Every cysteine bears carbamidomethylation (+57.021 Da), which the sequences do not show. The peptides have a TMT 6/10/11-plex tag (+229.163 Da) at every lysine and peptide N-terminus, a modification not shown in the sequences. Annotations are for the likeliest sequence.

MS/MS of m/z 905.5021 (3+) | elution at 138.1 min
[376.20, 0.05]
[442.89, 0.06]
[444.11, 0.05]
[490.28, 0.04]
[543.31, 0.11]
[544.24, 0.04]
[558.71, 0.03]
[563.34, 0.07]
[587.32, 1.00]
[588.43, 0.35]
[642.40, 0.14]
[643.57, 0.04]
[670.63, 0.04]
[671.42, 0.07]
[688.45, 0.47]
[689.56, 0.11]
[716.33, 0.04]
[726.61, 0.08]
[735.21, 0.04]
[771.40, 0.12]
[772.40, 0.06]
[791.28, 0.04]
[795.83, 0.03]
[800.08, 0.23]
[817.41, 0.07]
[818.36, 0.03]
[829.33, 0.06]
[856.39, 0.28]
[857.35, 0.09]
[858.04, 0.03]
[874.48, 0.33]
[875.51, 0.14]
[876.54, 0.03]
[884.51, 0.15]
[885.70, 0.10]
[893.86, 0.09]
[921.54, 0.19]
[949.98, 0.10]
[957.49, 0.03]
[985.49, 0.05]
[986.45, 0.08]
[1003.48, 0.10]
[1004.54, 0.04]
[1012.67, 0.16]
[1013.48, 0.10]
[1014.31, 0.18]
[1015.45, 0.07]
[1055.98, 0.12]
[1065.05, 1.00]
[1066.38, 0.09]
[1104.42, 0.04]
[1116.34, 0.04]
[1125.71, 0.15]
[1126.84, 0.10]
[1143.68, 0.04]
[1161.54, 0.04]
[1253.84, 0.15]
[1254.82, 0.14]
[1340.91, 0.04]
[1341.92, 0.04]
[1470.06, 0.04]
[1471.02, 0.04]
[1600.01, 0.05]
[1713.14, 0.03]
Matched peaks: 376.20 (y1), 490.28 (y2), 587.32 (y3), 688.45 (y4), 817.41 (y5), 874.48 (y6), 1003.48 (y7), 558.71 (y8²⁺), 795.83 (y12²⁺), 543.31 (b3), 642.40 (b4), 771.40 (b5), 884.51 (b6), 1012.67 (b7), 1125.71 (b8), 1253.84 (b9), 1340.91 (b10), 800.08 (b12²⁺), 949.98 (b15²⁺), 1014.31 (b16²⁺), 1065.05 (b17²⁺), 985.49 (y7-H2O), 986.45 (y7-NH3), 856.39 (y6-H2O or b13²⁺), 1055.98 (b17-H2O²⁺ or b17-NH3²⁺), 544.24 (b3+i), 588.43 (y3+i), 643.57 (b4+i), 689.56 (y4+i), 772.40 (b5+i), 818.36 (y5+i), 875.51 (y6+i), 885.70 (b6+i), 1004.54 (y7+i), 1013.48 (b7+i), 1126.84 (b8+i), 1254.82 (b9+i), 1341.92 (b10+i)
Proposed sequence: TLVVELQLQSEELEGETPNK
Probability correct: 99%
Modified residues: only the fixed ones | Molecular formula: C113[13C]8H202N26[15N]2O41 | Error: +2.0 ppm | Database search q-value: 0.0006 | Protein: Guanine nucleotide-binding protein (PAPYR_234, A0ABQ8UVT2) | Taxon: Paratrimastix pyriformis | Observed mass: 2713.484 Da | Residues the ladder does not order: T1-V3

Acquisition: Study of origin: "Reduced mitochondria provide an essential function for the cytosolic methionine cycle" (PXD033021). The sample was prepared from Paratrimastix pyriformis. Sample details: material: cells; tmt channels: differential centrifugation subcellular fractions (LOPIT). Proteins were digested with trypsin. Instrument: Orbitrap Fusion, CID. Expect fragment mass errors of up to 0.5 m/z.